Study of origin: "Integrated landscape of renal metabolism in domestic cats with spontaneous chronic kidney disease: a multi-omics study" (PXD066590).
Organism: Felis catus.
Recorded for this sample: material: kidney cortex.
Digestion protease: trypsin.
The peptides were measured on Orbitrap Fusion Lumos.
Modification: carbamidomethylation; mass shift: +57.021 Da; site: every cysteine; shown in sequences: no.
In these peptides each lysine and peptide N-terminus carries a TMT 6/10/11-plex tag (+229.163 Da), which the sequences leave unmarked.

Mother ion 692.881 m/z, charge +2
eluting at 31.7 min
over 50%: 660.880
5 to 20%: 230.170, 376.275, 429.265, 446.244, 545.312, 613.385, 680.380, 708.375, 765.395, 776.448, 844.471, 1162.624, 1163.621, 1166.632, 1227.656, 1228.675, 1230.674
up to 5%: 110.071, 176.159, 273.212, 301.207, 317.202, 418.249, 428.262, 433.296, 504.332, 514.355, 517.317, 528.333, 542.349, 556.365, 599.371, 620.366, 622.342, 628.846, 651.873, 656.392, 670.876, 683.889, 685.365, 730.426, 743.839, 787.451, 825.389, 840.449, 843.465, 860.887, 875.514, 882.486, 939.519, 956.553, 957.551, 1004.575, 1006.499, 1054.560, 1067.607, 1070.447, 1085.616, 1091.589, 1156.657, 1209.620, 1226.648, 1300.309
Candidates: {"SEVYGPM[+15.9949]K": "confident"}
Modified residues: oxidation on M7
Backbone bonds with an ion: 6 of 7
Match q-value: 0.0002
Protein: Aminopeptidase N (ANPEP, P79171)
Residues: 713-720
Organism: Felis catus
Fragment annotation:
- 230.170: whole tag
- 317.202: b1
- 376.275: y1
- 418.249: a2
- 446.244: b2
- 517.317: a3
- 545.312: b3
- 556.365: y3-64
- 613.385: y4-64
- 620.366: y3
- 660.880: p-64^2+
- 680.380: a4
- 708.375: b4
- 765.395: b5
- 776.448: y5-64
- 840.449: y5
- 875.514: y6-64
- 939.519: y6
Probable second peptide in the scan: AQLGGPEAGK, charge 2, m/z 693.41; its peaks: b2 429.265, y2 433.296, y3 504.332, b3 542.349, b4 599.371, b5 656.392, y5 730.426, y6 787.451, y7 844.471, b7 882.486, y8 957.551, y9 1085.616